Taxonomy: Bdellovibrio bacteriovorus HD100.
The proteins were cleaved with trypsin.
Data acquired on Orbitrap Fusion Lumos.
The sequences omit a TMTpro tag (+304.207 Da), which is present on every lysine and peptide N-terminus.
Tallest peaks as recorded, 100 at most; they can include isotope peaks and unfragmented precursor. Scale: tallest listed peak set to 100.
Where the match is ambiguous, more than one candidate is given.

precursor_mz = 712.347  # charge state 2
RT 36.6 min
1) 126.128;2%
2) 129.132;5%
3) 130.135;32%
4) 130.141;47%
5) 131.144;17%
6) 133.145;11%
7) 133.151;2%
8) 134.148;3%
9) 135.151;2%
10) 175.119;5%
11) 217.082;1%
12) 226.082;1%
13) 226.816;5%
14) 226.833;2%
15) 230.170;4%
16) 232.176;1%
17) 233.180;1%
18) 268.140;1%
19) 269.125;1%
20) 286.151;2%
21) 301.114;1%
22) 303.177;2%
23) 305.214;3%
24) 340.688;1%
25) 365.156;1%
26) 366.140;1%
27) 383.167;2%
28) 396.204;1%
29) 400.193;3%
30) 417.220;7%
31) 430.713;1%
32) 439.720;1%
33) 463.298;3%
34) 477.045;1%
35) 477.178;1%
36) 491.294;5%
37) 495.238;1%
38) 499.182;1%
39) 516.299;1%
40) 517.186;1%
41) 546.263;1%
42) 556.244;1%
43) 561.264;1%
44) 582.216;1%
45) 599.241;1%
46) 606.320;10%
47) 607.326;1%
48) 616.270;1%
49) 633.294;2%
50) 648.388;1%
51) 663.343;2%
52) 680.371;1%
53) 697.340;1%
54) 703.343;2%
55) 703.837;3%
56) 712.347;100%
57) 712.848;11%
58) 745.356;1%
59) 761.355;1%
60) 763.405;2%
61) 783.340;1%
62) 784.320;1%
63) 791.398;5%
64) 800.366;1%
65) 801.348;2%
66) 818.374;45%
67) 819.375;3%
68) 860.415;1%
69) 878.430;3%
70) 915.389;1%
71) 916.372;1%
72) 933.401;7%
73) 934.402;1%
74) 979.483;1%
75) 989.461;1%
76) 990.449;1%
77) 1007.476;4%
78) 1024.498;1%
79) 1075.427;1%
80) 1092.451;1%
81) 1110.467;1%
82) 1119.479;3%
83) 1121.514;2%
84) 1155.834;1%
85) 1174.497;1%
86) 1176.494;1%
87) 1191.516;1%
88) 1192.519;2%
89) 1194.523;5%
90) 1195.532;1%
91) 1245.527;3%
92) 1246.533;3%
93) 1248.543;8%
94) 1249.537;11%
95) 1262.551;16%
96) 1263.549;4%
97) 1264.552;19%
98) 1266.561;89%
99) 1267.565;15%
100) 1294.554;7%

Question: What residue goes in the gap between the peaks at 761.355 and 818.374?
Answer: They sit 57.019 apart, and that matches glycine (G) (residue mass 57.021).

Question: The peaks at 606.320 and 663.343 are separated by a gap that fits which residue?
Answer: It works out to 57.023, which fits glycine (G) (residue mass 57.021).

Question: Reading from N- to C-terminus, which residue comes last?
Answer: R, that is, arginine.

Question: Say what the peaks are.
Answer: y1 (175.119), y2 (303.177), y3 (417.220), y4 (546.263), y5 (633.294), y6 (761.355), y7 (818.374), y8 (933.401), b1 (491.294), b2 (606.320), b3 (663.343), b4 (791.398), b5 (878.430), b6 (1007.476), b7 (1121.514), y2-NH3 (286.151), y3-NH3 (400.193), y5-NH3 (616.270), y7-H2O (800.366), y7-NH3 (801.348), y8-H2O (915.389), y8-NH3 (916.372), b5-H2O (860.415), b6-H2O (989.461), b6-NH3 (990.449), a1 (463.298), a4 (763.405), a6 (979.483), parent-H2O++ (703.343), parent-NH3++ (703.837), parent++ (712.347), internal DGQ (301.114), intact tag (305.214), reporter ion (126.128), reporter ion (129.132), reporter ion (130.135), reporter ion (130.141), reporter ion (131.144), reporter ion (133.145), reporter ion (133.151), reporter ion (134.148), reporter ion (135.151), b2 isotope (607.326), parent++ isotope (712.848), y7 isotope (819.375), y8 isotope (934.402)

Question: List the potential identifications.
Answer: WDGQSENQR
Confidence: high, 99%

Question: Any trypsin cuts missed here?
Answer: None.

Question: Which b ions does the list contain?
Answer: b1, b2, b3, b4, b5, b6 and b7.

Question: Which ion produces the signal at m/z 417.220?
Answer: Peak at m/z 417.220, assigned y3: the last 3 residues (NQR), charge 1+.

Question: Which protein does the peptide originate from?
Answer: Uncharacterized protein (Bd2744, Q6MJM8), residues 107 to 115.